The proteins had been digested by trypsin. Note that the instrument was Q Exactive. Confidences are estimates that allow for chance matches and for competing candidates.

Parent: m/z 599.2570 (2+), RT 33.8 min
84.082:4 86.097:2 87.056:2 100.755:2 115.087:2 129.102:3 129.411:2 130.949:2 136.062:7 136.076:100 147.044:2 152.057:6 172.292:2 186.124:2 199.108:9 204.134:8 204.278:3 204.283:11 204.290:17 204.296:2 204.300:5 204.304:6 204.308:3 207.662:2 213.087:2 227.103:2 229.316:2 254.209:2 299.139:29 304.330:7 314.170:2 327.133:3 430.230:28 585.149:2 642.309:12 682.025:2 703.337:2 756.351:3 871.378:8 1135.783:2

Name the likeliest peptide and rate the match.
YYDNPDPEGK - 99%

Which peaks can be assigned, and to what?
K-NH3 immonium (84.082) | N immonium (87.056) | y(1)-H2O+ (129.102) | Y immonium (136.076) | y(2)-H2O+ (186.124) | internal PE-CO (199.108) | y(2)+ (204.134) | internal PD (213.087) | internal PE (227.103) | a(2)+ (299.139) | b(2)+ (327.133) | y(4)+ (430.230) | y(6)+ (642.309) | y(7)+ (756.351) | y(8)+ (871.378)

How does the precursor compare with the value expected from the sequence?
Since the calculated m/z is 599.2566, the error works out to +0.7 ppm.

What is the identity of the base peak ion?
mz=136.076; ion=Y immonium; description=the immonium ion of tyrosine

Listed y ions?
y2, y4, y6, y7 and y8.